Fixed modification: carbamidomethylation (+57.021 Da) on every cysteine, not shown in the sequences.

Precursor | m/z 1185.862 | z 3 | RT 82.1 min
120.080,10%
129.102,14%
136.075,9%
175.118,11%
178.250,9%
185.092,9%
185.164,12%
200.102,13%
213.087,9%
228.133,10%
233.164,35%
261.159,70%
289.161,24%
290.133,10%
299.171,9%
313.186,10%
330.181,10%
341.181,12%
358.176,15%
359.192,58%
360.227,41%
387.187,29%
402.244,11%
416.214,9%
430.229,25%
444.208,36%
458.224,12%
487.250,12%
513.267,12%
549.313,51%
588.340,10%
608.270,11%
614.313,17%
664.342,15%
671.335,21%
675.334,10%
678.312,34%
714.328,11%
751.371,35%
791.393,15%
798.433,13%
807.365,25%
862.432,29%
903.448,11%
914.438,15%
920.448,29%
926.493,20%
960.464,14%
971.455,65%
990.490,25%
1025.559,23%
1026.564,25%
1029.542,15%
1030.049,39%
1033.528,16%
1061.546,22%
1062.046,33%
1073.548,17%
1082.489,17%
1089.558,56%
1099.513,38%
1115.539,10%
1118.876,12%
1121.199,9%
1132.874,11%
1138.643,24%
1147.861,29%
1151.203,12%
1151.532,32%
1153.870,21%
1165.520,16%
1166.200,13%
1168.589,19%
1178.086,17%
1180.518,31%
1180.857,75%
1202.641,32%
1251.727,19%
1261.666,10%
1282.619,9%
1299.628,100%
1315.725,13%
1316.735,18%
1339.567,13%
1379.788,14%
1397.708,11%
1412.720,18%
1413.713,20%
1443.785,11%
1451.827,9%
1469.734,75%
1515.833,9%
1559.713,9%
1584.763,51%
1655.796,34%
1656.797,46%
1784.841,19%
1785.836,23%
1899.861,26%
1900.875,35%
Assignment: EAS(ph)GGDS(ph)PKDDSKPPYSYAQLIVQAITM(ox)APDK, probability 0.40 or EASGGDS(ph)PKDDS(ph)KPPYSYAQLIVQAITM(ox)APDK, probability 0.10
Observed mass: 3554.564 Da
Marked peaks for the leading candidate: 359.192: y(3)+, 430.229: y(4)+, 678.312: y(6)+, 791.393: y(7)+, 862.432: y(8)+, 990.490: y(9)+, 1089.558: y(10)+, 1202.641: y(11)+, 1315.725: y(12)+, 1443.785: y(13)+, 1061.546: y(19)++, 129.102: y(1)-H2O+, 341.181: y(3)-H2O+, 513.267: y(5)-CH4SO+, 614.313: y(6)-CH4SO+, 798.433: y(8)-CH4SO+, 926.493: y(9)-CH4SO+, 1025.559: y(10)-CH4SO+, 1138.643: y(11)-CH4SO+, 1251.727: y(12)-CH4SO+, 1379.788: y(13)-CH4SO+, 1029.542: y(19)-CH4SO++, 136.075: imm Y, 1026.564: y(10)-CH4SO+ isotope, 1062.046: y(19)++ isotope, 1316.735: y(12)+ isotope

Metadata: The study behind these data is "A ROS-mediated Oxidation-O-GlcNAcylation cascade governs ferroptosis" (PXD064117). In terms of species, the sample is from Homo sapiens. The sample: material: immunoprecipitated FOXK2 protein; extract: FOXK2 immunoprecipitation, S-Trap digest. Proteolytic enzyme: trypsin. Acquisition details: instrument Orbitrap Fusion Lumos, fragmentation HCD.